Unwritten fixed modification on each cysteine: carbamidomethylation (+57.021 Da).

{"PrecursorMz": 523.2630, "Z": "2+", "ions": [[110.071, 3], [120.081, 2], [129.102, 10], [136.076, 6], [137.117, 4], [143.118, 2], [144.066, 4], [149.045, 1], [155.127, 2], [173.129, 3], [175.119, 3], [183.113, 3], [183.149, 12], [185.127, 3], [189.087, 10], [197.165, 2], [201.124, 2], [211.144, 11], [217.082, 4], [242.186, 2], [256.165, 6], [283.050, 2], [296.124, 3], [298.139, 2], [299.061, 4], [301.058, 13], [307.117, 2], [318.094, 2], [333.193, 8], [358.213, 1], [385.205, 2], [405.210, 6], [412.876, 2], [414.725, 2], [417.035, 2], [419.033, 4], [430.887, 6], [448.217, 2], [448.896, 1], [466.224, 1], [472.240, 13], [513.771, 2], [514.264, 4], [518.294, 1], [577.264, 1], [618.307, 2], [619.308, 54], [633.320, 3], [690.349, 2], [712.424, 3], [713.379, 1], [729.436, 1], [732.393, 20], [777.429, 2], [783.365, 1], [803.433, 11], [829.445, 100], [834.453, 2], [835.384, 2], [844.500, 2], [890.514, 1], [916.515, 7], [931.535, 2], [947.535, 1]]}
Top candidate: DTPLFSEAR(+10) (firm, 99%)
Mods: a heavy SILAC label on R9 | Elemental formula: C39[13C]6H70N8[15N]4O16 | Theoretical neutral mass: 1044.5115 Da | Explained intensity: 61% | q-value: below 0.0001 | Source protein: Acetyl-CoA carboxylase 2 (ACACB, O00763) | Protein positions: 1395-1403 | Measured neutral mass: 1044.511 Da | Order taken from the database: D1-T2
Peak annotations: 120.081 immonium F | 183.149 int. PL-CO | 185.127 y1 | 189.087 a2 | 211.144 int. PL | 217.082 b2 | 256.165 y2 | 296.124 b3-H2O | 358.213 int. PLF | 385.205 y3 | 472.240 y4 | 514.264 p-H2O^2 | 619.308 y5 | 732.393 y6 | 829.445 y7

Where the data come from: Derived from Homo sapiens. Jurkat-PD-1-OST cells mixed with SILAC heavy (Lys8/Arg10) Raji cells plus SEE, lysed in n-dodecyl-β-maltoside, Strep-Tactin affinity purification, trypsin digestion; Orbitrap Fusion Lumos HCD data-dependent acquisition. The protease used was trypsin. Acquisition was done on Orbitrap Fusion Lumos. Fragment m/z values are singly charged equivalents where a charge could be assigned, and as recorded otherwise.